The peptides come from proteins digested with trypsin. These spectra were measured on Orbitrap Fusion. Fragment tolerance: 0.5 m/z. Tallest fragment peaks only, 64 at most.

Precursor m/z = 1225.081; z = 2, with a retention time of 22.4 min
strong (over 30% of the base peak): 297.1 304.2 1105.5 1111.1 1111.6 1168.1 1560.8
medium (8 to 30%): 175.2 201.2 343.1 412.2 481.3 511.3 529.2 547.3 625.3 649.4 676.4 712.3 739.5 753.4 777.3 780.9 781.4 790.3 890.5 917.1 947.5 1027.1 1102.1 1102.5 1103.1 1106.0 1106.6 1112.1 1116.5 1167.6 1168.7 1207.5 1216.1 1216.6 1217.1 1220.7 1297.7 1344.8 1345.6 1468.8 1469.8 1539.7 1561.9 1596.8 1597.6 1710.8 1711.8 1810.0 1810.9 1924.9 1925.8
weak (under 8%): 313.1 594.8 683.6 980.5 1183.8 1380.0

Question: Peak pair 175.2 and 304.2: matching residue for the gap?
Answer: The two peaks differ by 129.0; this matches glutamate (E), residue mass 129.0.

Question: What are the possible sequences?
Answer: DIPAKDVNGATFDGTGLTEQDER
Probability correct: 0.99

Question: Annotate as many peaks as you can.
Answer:
| m/z | ion |
|---|---|
| 1111.1 | y21++ |
| 1105.5 | y10 |
| 304.2 | y2 |
| 1344.8 | b13 |
| 1216.1 | precursor-H2O++ |
| 1220.7 | y11 |
| 1924.9 | y18 |
| 676.4 | y5 |
| 1167.6 | y22++ |
| 739.5 | b7 |
| 1596.8 | y15 |
| 1102.1 | y21-H2O++ |
| 1469.8 | y13 iso1 |
| 1468.8 | y13 |
| 547.3 | y4 |
| 1345.6 | b13 iso1 |
| 1597.6 | y15 iso1 |
| 1810.0 | y17 |
| 1027.1 | y19++ |
| 1539.7 | y14 |
| 1711.8 | y16 iso1 |
| 1710.8 | y16 |
| 175.2 | y1 |
| 947.5 | y8 |
| 529.2 | y4-H2O |
| 1925.8 | y18 iso1 |
| 890.5 | y7 |
| 201.2 | a2 |
| 777.3 | y6 |
| 1810.9 | y17 iso1 |

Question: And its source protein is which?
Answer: 4Fe-4S ferredoxin iron-sulfur binding domain protein (Nmar_0239, A9A307), residues 95 to 117.